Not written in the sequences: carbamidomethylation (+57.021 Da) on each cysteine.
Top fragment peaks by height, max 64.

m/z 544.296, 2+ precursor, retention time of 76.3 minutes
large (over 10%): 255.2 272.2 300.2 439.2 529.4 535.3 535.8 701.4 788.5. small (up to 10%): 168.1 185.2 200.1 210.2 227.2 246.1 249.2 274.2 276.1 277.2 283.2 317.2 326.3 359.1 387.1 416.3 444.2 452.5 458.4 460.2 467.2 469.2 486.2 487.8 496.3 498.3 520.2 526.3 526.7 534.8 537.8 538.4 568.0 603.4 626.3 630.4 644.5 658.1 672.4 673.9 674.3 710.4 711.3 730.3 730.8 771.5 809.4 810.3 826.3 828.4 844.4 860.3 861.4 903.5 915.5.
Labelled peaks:
* 246.1 = y2
* 317.2 = y3
* 416.3 = y4
* 529.4 = y5
* 701.4 = y7
* 788.5 = y8
* 300.2 = b2
* 444.2 = b4
* 672.4 = b6
* 272.2 = a2
* 535.3 = p-H2O 2+
Interpretation: WLSGDIVAAR
Probability correct: 99%
Runners-up: none in contention
Modified residues: none; Theoretical neutral mass: 1086.5822 Da; Share of listed intensity explained: 55%; Protein: PRP1 splicing factor N-terminal domain-containing protein (AB1Y20_001485, A0AB34K8T4); Residues: 579-588; Neutral mass: 1086.577 Da

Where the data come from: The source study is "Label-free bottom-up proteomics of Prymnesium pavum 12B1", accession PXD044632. Sample: Prymnesium parvum. Experimental condition: strain: 12B1; material: lyophilized cell pellet; extract: tryptic peptides (urea/SDS lysate). For digestion, trypsin was used. Fragment spectra were generated by CID and measured on Orbitrap Fusion. Low-resolution MS/MS; allow 0.5 m/z on fragment masses.